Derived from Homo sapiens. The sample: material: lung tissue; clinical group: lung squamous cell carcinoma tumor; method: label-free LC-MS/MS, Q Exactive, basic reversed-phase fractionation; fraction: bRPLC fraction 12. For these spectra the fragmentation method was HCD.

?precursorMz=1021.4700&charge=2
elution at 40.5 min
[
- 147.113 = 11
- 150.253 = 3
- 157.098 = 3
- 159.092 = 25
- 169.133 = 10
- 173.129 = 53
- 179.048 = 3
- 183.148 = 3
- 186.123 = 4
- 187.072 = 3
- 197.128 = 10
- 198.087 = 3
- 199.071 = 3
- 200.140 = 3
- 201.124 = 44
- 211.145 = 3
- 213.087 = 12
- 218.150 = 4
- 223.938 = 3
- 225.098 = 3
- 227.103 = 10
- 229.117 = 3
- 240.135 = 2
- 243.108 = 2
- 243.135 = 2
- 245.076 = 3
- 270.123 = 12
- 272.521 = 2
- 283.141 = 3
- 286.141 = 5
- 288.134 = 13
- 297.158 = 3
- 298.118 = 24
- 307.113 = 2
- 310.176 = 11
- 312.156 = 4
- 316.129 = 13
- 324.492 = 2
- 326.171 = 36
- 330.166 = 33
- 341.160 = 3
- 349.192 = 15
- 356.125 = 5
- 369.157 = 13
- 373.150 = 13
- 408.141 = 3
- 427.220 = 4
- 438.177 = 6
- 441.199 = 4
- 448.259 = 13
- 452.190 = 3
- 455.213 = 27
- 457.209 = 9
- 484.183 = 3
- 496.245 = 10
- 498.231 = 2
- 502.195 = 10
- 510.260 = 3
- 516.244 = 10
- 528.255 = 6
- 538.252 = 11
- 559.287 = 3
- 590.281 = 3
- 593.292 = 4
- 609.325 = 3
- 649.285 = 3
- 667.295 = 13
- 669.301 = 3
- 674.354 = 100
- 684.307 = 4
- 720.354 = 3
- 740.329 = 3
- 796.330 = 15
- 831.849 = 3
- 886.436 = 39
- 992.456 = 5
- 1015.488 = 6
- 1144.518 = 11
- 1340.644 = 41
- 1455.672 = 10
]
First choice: TVEWADPVEEPDPEVMAK
Confidence in the match: 90%
Chemical formula: C90H136N20O32S
Calculated mass: 2040.9350 Da
Precursor mass error: -4.7 ppm
Intensity explained: 77%
Cleavages seen: 12 of 17
Source protein: Heterogeneous nuclear ribonucleoprotein R (HNRNPR, O43390)
Organism: Homo sapiens
Measured neutral mass: 2040.925 Da
Residues whose order the peaks leave open: T1-V2, P7-V8, P11-D12, P13-E14
Peak identities:
  147.113 y1
  159.092 imm W
  169.133 internal-PV-CO
  173.129 a2
  187.072 internal-AD
  197.128 internal-PV
  200.140 y2-H2O
  201.124 b2
  213.087 internal-DP
  218.150 y2
  227.103 internal-EP
  229.117 internal-VE
  288.134 internal-EW-CO
  298.118 internal-EW-H2O
  312.156 b3-H2O
  316.129 internal-EW
  326.171 internal-PVE
  330.166 b3
  349.192 y3
  373.150 internal-WAD
  441.199 internal-DPVE
  448.259 y4
  455.213 internal-PVEE
  457.209 internal-PEVM
  498.231 b4-H2O
  502.195 internal-EWAD
  516.244 b4
  538.252 internal-PDPEV
  559.287 y5-H2O
  667.295 internal-PVEEPD
  674.354 y6
  886.436 y8
  1144.518 y10
  1340.644 y12
  1455.672 y13